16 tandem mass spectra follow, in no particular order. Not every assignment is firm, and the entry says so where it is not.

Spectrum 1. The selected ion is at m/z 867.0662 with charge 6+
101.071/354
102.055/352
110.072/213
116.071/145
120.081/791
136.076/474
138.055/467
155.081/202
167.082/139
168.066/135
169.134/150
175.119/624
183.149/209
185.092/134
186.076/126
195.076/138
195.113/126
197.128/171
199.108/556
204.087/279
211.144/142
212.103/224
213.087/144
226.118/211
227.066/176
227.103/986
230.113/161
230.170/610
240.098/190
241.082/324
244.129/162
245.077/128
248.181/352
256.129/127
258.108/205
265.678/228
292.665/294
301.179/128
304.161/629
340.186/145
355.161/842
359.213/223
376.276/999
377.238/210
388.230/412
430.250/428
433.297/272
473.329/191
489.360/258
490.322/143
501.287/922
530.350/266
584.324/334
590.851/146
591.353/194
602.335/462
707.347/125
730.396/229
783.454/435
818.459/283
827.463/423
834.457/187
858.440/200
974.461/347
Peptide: unknown

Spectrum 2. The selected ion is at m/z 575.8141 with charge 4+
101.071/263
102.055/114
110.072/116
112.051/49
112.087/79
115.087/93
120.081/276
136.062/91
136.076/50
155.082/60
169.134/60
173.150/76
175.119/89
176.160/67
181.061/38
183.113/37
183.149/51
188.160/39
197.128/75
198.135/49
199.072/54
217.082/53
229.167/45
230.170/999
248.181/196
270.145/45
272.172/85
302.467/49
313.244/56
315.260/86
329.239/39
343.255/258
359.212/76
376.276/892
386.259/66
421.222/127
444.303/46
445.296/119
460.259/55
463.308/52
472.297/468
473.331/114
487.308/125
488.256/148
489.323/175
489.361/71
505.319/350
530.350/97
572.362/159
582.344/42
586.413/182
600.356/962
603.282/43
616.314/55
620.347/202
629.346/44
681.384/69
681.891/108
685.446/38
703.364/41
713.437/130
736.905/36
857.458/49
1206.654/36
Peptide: [TMT6plex]-LEQIQSK[TMT6plex]DS[Phospho]LDEK[TMT6plex]
Estimated probability: 65%
Also possible: [TMT6plex]-LEQIQS[Phospho]K[TMT6plex]DSLDEK[TMT6plex] 35%
The site of the modification is ambiguous.
Source protein: Activating transcription factor 7-interacting protein 1 (ATF7IP, Q6VMQ6)
Fragment matches (first sequence): {"y1": 376.28, "y2": 505.32, "y3": 620.35, "b1": 343.26, "b2": 472.30, "b3": 600.36, "b4": 713.44, "y2-H2O": 487.31, "y8-H3PO4 2+": 681.38, "b3-H2O": 582.34, "a1": 315.26, "a2": 444.30, "a3": 572.36, "a4": 685.45, "int(SK[TMT6plex])": 445.30, "imm(Q)": 101.07, "imm(E)": 102.06, "tag ion": 230.17, "y8-H3PO4 2+ iso1": 681.89}

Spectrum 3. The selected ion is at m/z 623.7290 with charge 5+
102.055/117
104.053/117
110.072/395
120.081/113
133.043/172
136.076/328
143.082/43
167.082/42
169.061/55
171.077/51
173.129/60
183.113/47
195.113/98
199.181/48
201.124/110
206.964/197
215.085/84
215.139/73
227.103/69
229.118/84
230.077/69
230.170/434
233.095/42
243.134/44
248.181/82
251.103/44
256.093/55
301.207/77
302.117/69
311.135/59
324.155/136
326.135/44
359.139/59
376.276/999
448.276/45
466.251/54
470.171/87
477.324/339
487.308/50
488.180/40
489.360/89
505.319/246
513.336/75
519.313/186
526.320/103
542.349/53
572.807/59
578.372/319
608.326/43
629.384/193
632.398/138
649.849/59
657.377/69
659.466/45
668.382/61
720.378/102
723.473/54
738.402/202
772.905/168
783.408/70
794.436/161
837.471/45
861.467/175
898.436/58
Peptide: [TMT6plex]-ALNEHHVNATLDLIEGSMTVC[Carbamidomethyl]TTK[TMT6plex] picked at isotope +2
Estimated probability: 99%
Modifications: a TMT 6/10/11-plex tag on the N-terminus, carbamidomethylation on C21 and a TMT 6/10/11-plex tag on K24
Source protein: KRR1 small subunit processome component homolog (KRR1, Q13601)
Order taken from the database: L2-E4, V7-N8, T10-D12, L13-T19
Fragment matches: {"y1": 376.28, "y2": 477.32, "y3": 578.37, "y4": 738.40, "y5": 837.47, "b1": 301.21, "b4": 657.38, "b5": 794.44, "b6 2+": 466.25, "b8 2+": 572.81, "b9 2+": 608.33, "b12 2+": 772.91, "b10-H2O 2+": 649.85, "a4": 629.38, "int(TV-CO)": 173.13, "int(TV-H2O)": 183.11, "int(TV)": 201.12, "int(MT-H2O)": 215.09, "int(TL)": 215.14, "int(LD)": 229.12, "int(MT)": 233.10, "int(IE)": 243.13, "imm(E)": 102.06, "imm(M)": 104.05, "imm(H)": 110.07, "imm(C(cam))": 133.04, "tag ion": 230.17}

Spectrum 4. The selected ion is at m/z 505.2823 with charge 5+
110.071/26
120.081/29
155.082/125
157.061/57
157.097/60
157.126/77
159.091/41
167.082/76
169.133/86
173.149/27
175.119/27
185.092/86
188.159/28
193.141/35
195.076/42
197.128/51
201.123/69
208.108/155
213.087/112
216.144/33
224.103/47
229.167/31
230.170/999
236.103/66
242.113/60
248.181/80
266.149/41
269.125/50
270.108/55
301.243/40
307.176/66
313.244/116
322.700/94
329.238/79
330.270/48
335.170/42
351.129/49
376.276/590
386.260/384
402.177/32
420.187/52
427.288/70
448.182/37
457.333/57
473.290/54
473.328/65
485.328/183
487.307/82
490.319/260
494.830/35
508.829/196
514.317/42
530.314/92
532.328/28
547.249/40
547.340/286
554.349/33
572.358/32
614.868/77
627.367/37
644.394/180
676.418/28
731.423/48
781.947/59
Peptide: [TMT6plex]-VGVSSK[TMT6plex]PDSS[Phospho]PVLSPGNK[TMT6plex]
Estimated probability: 75%
Also possible: [TMT6plex]-VGVSSK[TMT6plex]PDS[Phospho]SPVLSPGNK[TMT6plex] 15%; [TMT6plex]-VGVSSK[TMT6plex]PDSSPVLS[Phospho]PGNK[TMT6plex] 5%
The site of the modification is ambiguous.
Source protein: Misshapen-like kinase 1 (MINK1, Q8N4C8)
Fragment matches (first sequence): {"y1": 376.28, "y2": 490.32, "y3": 547.34, "y4": 644.39, "y4 2+": 322.70, "y5": 731.42, "b1": 329.24, "b2": 386.26, "b3": 485.33, "b4": 572.36, "b6 2+": 508.83, "b8 2+": 614.87, "y2-NH3": 473.29, "y3-NH3": 530.31, "y4-NH3": 627.37, "b4-H2O": 554.35, "a1": 301.24, "a3": 457.33, "int(PG)": 155.08, "int(GV)": 157.10, "int(SP-H2O)": 167.08, "int(PV-CO)": 169.13, "int(SP)": 185.09, "int(PV)": 197.13, "int(LS)": 201.12, "int(PD)": 213.09, "int(SPG-H2O)": 224.10, "int(SPG)": 242.11, "int(PGN)": 269.13, "int(SSK[TMT6plex]-H2O)": 514.32, "int(SSK[TMT6plex])": 532.33, "tag ion": 230.17}

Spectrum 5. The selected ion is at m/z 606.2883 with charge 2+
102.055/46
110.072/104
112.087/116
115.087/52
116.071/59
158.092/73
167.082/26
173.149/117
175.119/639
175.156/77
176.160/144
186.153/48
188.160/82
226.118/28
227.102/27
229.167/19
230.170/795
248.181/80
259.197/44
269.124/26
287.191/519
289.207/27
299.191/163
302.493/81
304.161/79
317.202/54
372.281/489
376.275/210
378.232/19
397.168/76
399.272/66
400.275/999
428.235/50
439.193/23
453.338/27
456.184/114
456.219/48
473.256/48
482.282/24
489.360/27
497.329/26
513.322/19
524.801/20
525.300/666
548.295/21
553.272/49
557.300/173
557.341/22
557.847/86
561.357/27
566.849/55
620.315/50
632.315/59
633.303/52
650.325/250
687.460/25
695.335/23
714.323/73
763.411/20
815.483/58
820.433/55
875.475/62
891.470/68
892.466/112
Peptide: unassigned

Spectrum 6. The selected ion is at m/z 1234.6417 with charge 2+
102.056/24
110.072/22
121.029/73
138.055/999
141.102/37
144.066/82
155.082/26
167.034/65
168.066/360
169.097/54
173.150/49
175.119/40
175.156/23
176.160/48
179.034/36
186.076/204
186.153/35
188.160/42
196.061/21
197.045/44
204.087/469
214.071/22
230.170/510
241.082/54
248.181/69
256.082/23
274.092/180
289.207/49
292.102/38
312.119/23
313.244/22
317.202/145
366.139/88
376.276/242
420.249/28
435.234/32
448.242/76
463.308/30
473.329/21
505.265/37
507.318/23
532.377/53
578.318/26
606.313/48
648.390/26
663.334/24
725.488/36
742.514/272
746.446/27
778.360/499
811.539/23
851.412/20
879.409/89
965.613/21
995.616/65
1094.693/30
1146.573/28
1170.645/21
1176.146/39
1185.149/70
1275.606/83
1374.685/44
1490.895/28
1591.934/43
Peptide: no peptide assigned

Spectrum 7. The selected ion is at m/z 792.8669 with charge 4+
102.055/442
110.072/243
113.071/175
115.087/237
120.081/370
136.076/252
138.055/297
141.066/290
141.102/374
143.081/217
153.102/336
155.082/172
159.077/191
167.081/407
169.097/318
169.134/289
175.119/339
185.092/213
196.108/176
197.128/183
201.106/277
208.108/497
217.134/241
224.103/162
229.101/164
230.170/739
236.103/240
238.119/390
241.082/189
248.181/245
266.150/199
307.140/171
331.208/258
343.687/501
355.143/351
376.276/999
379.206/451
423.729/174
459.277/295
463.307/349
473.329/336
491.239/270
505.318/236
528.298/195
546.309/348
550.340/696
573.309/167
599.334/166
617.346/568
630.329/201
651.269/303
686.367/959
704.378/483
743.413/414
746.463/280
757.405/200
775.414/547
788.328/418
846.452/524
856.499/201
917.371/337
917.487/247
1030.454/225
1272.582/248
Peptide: unidentified

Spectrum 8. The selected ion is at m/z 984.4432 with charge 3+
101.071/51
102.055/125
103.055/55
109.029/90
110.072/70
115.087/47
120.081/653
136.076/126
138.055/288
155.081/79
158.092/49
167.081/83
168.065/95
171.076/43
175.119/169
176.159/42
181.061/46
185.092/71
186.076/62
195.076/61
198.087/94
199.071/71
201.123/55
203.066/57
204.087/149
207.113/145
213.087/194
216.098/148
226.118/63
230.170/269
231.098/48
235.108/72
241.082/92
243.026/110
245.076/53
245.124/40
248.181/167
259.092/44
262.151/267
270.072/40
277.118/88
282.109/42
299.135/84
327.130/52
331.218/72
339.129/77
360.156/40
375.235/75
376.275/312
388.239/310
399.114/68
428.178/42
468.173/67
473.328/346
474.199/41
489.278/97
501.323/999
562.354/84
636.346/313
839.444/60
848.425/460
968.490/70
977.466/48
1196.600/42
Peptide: unidentified

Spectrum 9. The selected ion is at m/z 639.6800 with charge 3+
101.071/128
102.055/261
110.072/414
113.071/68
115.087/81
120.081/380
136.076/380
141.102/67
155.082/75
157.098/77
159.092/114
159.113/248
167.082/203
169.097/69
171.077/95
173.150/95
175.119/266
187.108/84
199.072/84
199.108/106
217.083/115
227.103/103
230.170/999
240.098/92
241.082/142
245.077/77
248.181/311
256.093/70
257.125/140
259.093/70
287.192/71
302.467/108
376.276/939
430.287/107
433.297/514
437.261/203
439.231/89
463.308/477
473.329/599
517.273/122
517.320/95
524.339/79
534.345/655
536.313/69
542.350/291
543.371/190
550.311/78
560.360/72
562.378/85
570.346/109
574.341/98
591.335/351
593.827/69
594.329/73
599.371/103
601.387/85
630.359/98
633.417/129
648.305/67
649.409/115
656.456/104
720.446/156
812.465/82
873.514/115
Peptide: [TMT6plex]-RSIFAS[Phospho]PESVTGK[TMT6plex]
Estimated probability: 98%
Modifications: a TMT 6/10/11-plex tag on the N-terminus, phosphorylation on S6 and a TMT 6/10/11-plex tag on K13
Error: +0.4 ppm
Source protein: Survival of motor neuron-related-splicing factor 30 (SMNDC1, O75940)
Order taken from the database: R1-E8
Fragment matches: {"y1": 376.28, "y2": 433.30, "y3": 534.35, "y4": 633.42, "y5": 720.45, "y3-NH3": 517.32, "b6-H3PO4": 873.51, "b6-H3PO4 2+": 437.26, "b8-H3PO4 2+": 550.31, "b9-H3PO4 2+": 593.83, "imm(E)": 102.06, "imm(F)": 120.08, "tag ion": 230.17, "b9-H3PO4 2+ iso1": 594.33}

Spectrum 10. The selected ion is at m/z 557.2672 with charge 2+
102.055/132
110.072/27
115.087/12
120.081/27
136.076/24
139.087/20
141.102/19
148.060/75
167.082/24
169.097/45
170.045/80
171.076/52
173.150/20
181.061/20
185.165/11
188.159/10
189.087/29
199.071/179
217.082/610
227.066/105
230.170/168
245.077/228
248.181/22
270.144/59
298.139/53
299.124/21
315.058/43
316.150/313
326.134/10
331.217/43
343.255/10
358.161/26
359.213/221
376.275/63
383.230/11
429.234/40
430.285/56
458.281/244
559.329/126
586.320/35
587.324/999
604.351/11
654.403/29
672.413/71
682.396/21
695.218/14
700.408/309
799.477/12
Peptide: no confident match

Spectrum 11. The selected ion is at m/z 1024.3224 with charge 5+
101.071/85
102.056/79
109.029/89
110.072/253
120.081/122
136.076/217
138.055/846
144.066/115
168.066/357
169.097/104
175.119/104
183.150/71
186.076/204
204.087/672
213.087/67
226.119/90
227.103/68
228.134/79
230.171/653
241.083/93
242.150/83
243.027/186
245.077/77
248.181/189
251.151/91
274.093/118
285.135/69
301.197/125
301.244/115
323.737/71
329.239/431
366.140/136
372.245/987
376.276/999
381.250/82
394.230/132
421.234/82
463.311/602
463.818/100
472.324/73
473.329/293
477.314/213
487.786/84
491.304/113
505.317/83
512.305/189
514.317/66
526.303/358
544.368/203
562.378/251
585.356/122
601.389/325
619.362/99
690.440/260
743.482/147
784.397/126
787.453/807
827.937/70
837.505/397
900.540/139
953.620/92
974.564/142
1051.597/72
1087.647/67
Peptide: none found

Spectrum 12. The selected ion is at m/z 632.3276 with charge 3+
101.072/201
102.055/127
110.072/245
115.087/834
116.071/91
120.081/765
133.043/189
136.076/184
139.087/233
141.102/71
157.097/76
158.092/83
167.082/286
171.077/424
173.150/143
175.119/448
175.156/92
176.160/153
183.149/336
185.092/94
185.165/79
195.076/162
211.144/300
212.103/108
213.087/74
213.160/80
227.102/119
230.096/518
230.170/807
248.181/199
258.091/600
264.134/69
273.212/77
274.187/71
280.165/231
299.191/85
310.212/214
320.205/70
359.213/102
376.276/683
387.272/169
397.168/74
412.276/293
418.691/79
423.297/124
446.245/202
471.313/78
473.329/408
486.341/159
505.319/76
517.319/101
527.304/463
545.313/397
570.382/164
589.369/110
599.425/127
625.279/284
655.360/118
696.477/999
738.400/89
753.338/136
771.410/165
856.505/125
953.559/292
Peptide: [TMT6plex]-S[Phospho]LDQTSPC[Carbamidomethyl]PLVLVR picked at isotope +1
Estimated probability: 98%
Modifications: a TMT 6/10/11-plex tag on the N-terminus, phosphorylation on S1 and carbamidomethylation on C8
Source protein: Dynamin-binding protein (DNMBP, Q6XZF7)
Order taken from the database: L2-D3, T5-S6
Fragment matches: {"y1": 175.12, "y2": 274.19, "y3": 387.27, "y4": 486.34, "y5": 599.43, "y6": 696.48, "y7": 856.51, "y8": 953.56, "b1": 397.17, "b3": 625.28, "b4": 753.34, "y1-NH3": 158.09, "b2-H3PO4": 412.28, "b3-H3PO4": 527.30, "b4-H3PO4": 655.36, "int(PLV)": 310.21, "int(PLVL)": 423.30, "imm(Q)": 101.07, "imm(C(cam))": 133.04, "tag ion": 230.17}

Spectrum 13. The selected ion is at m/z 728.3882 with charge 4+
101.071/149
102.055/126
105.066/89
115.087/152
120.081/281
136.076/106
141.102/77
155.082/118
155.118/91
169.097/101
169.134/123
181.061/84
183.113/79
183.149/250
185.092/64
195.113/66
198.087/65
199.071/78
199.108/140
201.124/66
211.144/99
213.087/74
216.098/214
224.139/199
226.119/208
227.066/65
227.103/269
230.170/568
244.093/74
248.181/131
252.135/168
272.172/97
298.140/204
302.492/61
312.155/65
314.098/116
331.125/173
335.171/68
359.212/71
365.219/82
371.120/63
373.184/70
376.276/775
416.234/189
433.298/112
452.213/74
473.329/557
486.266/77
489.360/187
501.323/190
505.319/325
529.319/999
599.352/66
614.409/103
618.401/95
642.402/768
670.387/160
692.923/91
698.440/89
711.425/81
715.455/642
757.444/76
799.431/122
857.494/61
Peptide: not identified

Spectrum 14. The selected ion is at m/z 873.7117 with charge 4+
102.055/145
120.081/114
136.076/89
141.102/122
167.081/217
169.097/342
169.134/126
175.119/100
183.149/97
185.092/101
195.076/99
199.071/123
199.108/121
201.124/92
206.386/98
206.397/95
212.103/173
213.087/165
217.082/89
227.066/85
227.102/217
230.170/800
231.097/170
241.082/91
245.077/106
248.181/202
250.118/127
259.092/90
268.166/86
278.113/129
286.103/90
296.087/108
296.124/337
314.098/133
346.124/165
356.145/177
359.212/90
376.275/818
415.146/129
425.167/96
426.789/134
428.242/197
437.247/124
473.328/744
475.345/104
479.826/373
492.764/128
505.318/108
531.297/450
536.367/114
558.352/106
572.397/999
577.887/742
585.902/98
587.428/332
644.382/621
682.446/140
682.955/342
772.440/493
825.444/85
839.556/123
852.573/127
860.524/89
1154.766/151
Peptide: unassigned

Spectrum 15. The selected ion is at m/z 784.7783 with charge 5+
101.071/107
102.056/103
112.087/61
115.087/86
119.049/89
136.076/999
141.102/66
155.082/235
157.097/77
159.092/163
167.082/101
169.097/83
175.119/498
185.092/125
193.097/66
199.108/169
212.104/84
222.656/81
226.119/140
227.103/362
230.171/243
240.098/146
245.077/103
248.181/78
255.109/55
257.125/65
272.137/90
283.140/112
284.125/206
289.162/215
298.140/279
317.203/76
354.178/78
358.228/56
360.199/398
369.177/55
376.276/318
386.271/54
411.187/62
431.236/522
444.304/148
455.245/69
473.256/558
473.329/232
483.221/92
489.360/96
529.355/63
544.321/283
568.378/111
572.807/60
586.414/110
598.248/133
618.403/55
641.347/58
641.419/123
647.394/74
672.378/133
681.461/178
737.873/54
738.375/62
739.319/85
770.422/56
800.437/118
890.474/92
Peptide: unidentified

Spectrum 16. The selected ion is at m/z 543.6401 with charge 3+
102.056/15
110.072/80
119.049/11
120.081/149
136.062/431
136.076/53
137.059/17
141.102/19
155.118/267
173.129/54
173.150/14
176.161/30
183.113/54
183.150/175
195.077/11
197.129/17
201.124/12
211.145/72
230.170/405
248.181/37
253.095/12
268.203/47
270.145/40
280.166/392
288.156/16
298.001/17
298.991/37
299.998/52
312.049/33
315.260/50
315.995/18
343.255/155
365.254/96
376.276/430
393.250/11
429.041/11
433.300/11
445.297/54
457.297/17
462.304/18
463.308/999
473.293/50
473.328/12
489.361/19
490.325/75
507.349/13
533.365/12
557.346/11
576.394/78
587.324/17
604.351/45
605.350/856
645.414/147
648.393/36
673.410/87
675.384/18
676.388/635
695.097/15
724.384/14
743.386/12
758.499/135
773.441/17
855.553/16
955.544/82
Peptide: [TMT6plex]-LFDAPLS[Phospho]ISK[TMT6plex]
Estimated probability: 99%
Modifications: a TMT 6/10/11-plex tag on the N-terminus, phosphorylation on S7 and a TMT 6/10/11-plex tag on K10
Error: -0.5 ppm
Order taken from the database: none
Fragment matches: {"y1": 376.28, "y2": 463.31, "y3": 576.39, "y4": 743.39, "b1": 343.26, "b2": 490.33, "b3": 605.35, "b4": 676.39, "b5": 773.44, "y2-H2O": 445.30, "y4-H3PO4": 645.41, "y5-H3PO4": 758.50, "y6-H3PO4": 855.55, "b7-H3PO4": 955.54, "a1": 315.26, "a4": 648.39, "int(IS-CO)": 173.13, "int(IS-H2O)": 183.11, "int(PL-CO)": 183.15, "int(IS)": 201.12, "int(PL)": 211.15, "imm(F)": 120.08, "tag ion": 230.17}

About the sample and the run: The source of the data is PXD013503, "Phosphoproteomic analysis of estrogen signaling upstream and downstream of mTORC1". Taxonomy: Homo sapiens. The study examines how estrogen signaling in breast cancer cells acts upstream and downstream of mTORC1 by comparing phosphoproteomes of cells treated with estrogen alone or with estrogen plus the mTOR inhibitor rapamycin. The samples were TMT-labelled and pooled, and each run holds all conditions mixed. What were the spectra measured on? Q Exactive.